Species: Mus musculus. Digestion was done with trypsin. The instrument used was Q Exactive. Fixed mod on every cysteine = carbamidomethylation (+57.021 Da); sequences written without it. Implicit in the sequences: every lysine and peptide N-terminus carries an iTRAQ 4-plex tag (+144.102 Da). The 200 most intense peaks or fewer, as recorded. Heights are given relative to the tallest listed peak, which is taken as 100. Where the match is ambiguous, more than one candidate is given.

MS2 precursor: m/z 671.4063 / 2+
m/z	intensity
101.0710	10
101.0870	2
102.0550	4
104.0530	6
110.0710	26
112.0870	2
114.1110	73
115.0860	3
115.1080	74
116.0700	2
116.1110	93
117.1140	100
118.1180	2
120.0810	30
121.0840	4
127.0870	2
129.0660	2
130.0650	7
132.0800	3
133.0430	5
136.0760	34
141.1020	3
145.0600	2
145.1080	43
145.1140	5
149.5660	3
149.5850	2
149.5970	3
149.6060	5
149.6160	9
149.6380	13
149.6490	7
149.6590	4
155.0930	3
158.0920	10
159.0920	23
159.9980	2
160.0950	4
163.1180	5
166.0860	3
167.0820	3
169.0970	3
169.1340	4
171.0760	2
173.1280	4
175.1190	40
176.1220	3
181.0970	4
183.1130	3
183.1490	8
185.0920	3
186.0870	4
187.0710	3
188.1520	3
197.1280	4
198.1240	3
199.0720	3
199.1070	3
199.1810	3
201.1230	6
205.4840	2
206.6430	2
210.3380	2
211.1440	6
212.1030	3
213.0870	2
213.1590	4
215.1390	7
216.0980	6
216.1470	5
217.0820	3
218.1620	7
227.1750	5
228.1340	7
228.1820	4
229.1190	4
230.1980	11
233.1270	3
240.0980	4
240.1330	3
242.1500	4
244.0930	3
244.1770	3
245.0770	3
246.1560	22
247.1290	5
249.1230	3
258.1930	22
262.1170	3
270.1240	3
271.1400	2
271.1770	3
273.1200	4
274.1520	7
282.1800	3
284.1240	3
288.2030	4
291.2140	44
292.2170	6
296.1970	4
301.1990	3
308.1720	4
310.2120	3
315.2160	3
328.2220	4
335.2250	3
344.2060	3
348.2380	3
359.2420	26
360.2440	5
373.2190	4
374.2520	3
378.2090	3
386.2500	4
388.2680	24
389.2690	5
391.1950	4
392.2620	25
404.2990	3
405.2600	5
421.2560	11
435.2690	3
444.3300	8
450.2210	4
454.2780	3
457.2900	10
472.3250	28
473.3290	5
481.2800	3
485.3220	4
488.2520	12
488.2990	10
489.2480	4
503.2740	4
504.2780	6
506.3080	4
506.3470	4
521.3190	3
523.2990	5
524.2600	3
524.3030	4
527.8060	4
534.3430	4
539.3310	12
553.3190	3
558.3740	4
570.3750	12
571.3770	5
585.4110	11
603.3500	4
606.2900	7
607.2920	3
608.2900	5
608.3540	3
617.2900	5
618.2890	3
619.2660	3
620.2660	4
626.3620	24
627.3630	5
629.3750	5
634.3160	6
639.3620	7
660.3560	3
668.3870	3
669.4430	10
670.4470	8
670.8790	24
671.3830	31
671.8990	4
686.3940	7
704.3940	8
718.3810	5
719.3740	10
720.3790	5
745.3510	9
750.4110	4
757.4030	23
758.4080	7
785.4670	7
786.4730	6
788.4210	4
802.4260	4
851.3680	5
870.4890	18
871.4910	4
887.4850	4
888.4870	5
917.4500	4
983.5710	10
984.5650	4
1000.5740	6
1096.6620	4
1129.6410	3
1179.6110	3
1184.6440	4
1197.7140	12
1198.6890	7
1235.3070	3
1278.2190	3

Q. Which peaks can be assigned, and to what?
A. 291.2140: y1+, 392.2620: y2+, 539.3310: y3+, 626.3620: y4+, 757.4030: y5+, 870.4890: y6+, 983.5710: y7+, 1096.6620: y8+, 246.1560: b1+, 359.2420: b2+, 472.3250: b3+, 585.4110: b4+, 374.2520: y2-H2O+, 521.3190: y3-H2O+, 608.3540: y4-H2O+, 785.4670: b6-H2O+, 218.1620: a1+, 444.3300: a3+, 104.0530: imm M, 120.0810: imm F, 145.1080: whole tag, 114.1110: reporter, 115.1080: reporter, 116.1110: reporter, 117.1140: reporter, 118.1180: reporter M+1, 121.0840: imm F M+1, 292.2170: y1+ M+1, 360.2440: b2+ M+1, 473.3290: b3+ M+1, 627.3630: y4+ M+1, 758.4080: y5+ M+1, 786.4730: b6-H2O+ M+1, 871.4910: y6+ M+1

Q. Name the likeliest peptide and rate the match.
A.
- TLLLMSFTK (99%)

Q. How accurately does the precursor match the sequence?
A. The calculated m/z comes out at 671.4063, for an error of -0.1 ppm.

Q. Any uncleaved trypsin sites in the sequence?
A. No missed sites.

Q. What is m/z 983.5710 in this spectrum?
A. m/z 983.5710 is labelled y7+, which refers to the last 7 residues (LLMSFTK), charge 1+.